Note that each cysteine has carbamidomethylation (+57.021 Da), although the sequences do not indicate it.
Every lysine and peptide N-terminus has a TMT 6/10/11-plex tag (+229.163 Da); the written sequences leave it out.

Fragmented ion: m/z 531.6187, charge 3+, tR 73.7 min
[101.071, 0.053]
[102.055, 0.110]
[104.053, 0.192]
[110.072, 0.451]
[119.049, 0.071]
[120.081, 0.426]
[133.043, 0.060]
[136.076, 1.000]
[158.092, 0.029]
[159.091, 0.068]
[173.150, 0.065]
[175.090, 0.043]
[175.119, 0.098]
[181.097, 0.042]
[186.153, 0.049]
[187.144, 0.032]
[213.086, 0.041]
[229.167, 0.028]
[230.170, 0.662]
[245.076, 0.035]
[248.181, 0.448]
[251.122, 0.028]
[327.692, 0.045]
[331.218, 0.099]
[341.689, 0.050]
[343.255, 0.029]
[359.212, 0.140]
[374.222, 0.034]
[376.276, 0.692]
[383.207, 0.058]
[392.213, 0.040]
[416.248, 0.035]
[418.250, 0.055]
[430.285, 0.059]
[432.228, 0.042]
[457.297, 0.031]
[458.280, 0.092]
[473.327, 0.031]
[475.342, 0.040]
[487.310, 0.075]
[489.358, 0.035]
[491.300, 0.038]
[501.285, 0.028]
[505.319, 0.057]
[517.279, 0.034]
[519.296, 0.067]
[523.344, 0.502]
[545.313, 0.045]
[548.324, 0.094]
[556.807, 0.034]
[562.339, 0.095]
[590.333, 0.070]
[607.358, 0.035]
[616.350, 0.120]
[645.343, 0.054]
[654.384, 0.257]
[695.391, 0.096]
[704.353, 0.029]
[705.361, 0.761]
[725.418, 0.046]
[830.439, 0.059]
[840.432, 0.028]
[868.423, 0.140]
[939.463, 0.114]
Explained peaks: 376.276 [y1 +K], 523.344 [y2 +F], 654.384 [y3 +M], 327.692 [y3^2+], 725.418 [y4 +A], 331.218 [b1 +T], 418.250 [b2 +S], 519.296 [b3 +T], 590.333 [b4 +A], 705.361 [b5 +D], 868.423 [b6 +Y], 939.463 [b7 +A], 501.285 [b3-H2O], 491.300 [a3], 562.339 [a4], 840.432 [a6], 104.053 [Imm-M], 120.081 [Imm-F], 136.076 [Imm-Y], 230.170 [intact tag]
Rank 1: TSTADYAMFK (very strong)
Mods: only the fixed ones
Formula: C66[13C]8H115N13[15N]2O21S
Monoisotopic mass: 1591.8322 Da
Precursor mass error: +1.3 ppm
Intensity explained: 62%
Bond coverage: 9 of 9
Protein: Fibrinogen gamma chain (FGG, A0A8P0TNR1)
Residues: 283-292
Protein's organism: Canis lupus

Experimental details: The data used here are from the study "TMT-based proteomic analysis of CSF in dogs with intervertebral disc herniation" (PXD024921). The analysed material came from Canis lupus familiaris. The sample: material: cerebrospinal fluid; multiplexed groups: intervertebral disc herniation and healthy control, with pooled internal standard. enzyme=trypsin. The mass spectrometer used for acquisition was Q Exactive Plus.